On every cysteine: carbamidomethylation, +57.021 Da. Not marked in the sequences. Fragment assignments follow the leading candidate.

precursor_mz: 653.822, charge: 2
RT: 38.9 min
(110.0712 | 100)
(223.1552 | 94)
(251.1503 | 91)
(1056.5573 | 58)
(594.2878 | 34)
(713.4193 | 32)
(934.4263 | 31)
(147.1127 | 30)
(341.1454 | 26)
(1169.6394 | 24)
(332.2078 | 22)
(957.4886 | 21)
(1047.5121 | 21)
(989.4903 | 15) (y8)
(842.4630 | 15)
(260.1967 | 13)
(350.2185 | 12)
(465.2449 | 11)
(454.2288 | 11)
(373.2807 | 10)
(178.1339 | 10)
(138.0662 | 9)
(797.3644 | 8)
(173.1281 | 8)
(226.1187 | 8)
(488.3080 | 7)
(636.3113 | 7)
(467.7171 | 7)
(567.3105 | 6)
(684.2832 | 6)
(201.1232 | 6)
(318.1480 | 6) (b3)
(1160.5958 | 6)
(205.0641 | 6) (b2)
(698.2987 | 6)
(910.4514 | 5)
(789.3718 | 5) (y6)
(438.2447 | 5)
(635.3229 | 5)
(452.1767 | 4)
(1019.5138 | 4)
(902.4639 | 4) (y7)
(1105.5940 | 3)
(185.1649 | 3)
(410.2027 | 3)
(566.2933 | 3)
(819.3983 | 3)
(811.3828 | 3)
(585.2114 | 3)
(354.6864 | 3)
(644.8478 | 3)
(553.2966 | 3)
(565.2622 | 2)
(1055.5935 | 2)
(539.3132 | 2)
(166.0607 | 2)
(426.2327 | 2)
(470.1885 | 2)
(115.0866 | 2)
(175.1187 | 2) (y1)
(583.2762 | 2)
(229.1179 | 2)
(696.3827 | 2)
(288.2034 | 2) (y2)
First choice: M(+15.99)GLSLNEEEIR, 0.60
Precursor neutral mass: 1305.629 Da

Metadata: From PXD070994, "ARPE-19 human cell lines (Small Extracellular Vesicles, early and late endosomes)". This sample is of Homo sapiens origin. Recorded for this sample: strain: ARPE-19; material: small extracellular vesicles. Peptides were generated by digestion with trypsin. Spectrometer: Q Exactive HF.